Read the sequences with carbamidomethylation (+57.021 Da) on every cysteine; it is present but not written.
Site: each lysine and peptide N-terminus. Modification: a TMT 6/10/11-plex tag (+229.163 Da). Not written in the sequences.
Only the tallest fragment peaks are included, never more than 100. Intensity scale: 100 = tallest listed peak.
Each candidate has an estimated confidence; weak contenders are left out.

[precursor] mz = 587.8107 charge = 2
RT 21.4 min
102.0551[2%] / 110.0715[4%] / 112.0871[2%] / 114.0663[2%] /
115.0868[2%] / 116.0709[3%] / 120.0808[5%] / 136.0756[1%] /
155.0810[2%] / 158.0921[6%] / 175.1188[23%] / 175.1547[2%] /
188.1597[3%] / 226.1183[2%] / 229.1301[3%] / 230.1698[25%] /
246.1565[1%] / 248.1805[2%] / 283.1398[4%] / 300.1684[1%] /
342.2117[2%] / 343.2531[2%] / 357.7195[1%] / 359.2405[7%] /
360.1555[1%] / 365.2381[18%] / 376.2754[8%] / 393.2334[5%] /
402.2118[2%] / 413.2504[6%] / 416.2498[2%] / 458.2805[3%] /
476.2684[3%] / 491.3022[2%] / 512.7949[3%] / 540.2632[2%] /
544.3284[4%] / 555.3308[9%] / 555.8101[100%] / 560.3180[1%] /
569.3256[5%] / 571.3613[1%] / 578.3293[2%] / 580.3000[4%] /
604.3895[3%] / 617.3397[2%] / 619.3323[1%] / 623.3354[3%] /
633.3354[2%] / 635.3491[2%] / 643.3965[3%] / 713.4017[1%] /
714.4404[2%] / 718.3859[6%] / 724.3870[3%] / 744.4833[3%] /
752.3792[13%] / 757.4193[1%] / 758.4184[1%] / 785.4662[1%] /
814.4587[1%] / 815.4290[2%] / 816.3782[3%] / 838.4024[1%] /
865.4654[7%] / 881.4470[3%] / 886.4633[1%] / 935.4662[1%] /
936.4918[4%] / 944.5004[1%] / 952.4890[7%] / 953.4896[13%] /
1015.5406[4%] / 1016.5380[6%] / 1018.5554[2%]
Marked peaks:
175.1188: y(1)
246.1565: y(2)
359.2405: y(3)
635.3491: y(5)
393.2334: b(1)
540.2632: b(2)
816.3782: b(4)
158.0921: y(1)-NH3
229.1301: y(2)-NH3
342.2117: y(3)-NH3
617.3397: y(5)-H2O
718.3859: y(6)-CH4SO
476.2684: b(2)-CH4SO
623.3354: b(3)-CH4SO
752.3792: b(4)-CH4SO
865.4654: b(5)-CH4SO
365.2381: a(1)
555.8101: precursor-CH4SO^2+
102.0551: imm. E
112.0871: imm. R-NH3
120.0808: imm. F
136.0756: imm. Y
230.1698: whole tag
Sequence: YM[+15.9949]FELAR
P(correct): 99%
Other possibilities: none found
Mass error: +1.1 ppm | Intensity explained: 62% | Bond coverage: 5 of 6 | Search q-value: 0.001 | Residues whose order the peaks leave open: F3-E4

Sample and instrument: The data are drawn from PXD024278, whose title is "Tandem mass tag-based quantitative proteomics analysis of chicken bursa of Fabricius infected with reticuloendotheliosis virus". This sample is of Gallus gallus origin. Sample conditions: strain: specific-pathogen-free chicken; material: bursa of Fabricius; fraction: 5. Proteins were digested with trypsin. Instrument: Q Exactive Plus; fragmentation: HCD.